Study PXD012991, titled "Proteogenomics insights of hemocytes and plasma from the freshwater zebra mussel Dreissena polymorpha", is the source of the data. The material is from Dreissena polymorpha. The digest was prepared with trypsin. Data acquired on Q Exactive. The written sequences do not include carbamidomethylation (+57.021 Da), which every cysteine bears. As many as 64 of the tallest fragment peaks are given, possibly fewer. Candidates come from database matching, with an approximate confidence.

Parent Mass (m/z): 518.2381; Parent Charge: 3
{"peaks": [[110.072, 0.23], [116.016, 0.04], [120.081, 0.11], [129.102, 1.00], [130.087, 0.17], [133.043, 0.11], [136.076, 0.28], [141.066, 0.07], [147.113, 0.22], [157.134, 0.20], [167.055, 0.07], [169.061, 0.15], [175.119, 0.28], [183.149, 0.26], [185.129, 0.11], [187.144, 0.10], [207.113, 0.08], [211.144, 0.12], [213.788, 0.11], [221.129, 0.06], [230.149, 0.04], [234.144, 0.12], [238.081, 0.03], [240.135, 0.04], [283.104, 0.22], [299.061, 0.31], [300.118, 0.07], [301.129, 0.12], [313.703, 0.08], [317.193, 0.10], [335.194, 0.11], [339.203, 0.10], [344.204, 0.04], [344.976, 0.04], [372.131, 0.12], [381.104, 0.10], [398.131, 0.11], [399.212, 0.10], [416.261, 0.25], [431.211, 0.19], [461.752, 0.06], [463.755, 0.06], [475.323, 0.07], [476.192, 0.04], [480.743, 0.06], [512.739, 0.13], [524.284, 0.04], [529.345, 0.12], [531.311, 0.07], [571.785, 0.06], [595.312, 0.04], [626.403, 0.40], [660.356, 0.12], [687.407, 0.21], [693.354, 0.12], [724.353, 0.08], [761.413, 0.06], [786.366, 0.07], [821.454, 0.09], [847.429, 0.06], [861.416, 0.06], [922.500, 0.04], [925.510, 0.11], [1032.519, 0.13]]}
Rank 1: EGNDLYHEM[Oxidation]ITSK
P(correct): 0.99
Alternative assignments: -
Modified residues: oxidation on M9 | Formula: C65H101N17O25S | Monoisotopic mass: 1551.6875 Da | Matched intensity: 41% | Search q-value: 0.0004 | Observed mass: 1551.692 Da
Explained peaks: y1-18 (129.10), immonium Y (136.08), immonium H (110.07), b3-18 (283.10), y1 (147.11), y7^2 (431.21), y1-17 (130.09), b2-18 (169.06), y8^2 (512.74), y2 (234.14), y6-64 (660.36), y3 (335.19), b4-18 (398.13), y7-64^2 (399.21), y6 (724.35), y5-64 (531.31), y8-64^2 (480.74), y7 (861.42), y5 (595.31)
Apparently also in the isolation window: KAGLKEPSDPLVAAR, 3+, precursor 517.97. Ions: y1 (175.12), y3 (317.19), y4 (416.26), y5 (529.35), y9 (925.51)